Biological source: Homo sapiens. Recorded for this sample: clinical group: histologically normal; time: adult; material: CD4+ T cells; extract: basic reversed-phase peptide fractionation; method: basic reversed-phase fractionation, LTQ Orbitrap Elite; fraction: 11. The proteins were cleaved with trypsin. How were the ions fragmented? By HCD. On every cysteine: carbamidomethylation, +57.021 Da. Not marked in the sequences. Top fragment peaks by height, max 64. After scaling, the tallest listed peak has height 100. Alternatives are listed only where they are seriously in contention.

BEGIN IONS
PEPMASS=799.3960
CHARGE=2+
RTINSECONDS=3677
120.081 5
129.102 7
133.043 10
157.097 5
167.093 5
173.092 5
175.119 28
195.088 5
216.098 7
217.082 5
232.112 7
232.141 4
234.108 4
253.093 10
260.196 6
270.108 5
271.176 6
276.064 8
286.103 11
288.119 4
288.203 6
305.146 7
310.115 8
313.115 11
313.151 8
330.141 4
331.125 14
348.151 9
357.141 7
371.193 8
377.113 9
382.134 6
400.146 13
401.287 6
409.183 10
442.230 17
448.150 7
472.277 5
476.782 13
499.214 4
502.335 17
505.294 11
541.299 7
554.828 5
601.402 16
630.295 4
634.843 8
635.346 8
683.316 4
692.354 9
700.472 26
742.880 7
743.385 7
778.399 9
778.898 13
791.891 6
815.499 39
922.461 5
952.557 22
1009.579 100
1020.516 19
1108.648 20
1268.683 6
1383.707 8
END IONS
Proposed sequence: [Acetyl]-ATDCVGHDVVTLLR
Confidence: 0.90
Runners-up: none in contention
PTMs: acetylation on the N-terminus; Calculated monoisotopic mass: 1596.7930 Da; Backbone bonds with an ion: 13 of 13; From protein: Hexokinase-1 (HK1, P19367); Location: 625-638; Organism: Homo sapiens; Neutral mass: 1596.777 Da; Residues whose order the peaks leave open: none
Peak annotations: {"int. VG-CO": 129.10, "immonium C(cam)": 133.04, "int. VG": 157.10, "int. GH-CO": 167.09, "y1": 175.12, "int. GH": 195.09, "int. TD": 217.08, "int. HD": 253.09, "y2-NH3": 271.18, "int. DC": 276.06, "y2": 288.20, "int. GHD": 310.12, "int. TDC": 377.11, "y3": 401.29, "int. VGHD": 409.18, "y8++": 476.78, "y4": 502.34, "y9++": 505.29, "y10++": 554.83, "y5": 601.40, "y11++": 634.84, "y11++ 13C": 635.35, "y12++": 692.35, "y6": 700.47, "y13++": 742.88, "y13++ 13C": 743.39, "y7": 815.50, "y8": 952.56, "y9": 1009.58, "y10": 1108.65, "y11": 1268.68, "y12": 1383.71}